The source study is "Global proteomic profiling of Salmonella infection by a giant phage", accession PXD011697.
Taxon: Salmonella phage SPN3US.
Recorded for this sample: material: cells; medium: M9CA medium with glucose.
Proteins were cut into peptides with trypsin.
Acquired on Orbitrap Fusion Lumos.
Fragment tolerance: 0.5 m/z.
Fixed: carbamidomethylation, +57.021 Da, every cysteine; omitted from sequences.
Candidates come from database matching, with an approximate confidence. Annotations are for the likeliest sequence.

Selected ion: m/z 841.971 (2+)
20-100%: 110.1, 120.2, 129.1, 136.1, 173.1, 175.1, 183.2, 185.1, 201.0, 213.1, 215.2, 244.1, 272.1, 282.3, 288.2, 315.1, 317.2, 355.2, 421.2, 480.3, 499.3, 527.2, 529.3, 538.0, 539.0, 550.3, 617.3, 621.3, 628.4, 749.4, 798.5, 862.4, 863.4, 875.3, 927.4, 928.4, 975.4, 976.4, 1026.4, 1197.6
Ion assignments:
317.2: y3 +AVK
527.2: y5 +PI
628.4: y6 +T
798.5: y8 +GL
927.4: y9 +E
1026.4: y10 +V
1197.6: y12 +GN
173.1: b2 +GD
272.1: b3 +V
129.1: y1-H2O
244.1: a3
928.4: y9+i
Match: GDVITGNVEGLTPIAVK - confident, 99%
Theoretical neutral mass: 1681.9251 Da | Matched intensity: 39% | Cleavages seen: 9 of 16 | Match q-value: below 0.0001 | Precursor neutral mass: 1681.927 Da | Order not shown by the fragments: G1-D2, I4-T5, G6-N7, G10-L11, P13-I14, A15-K17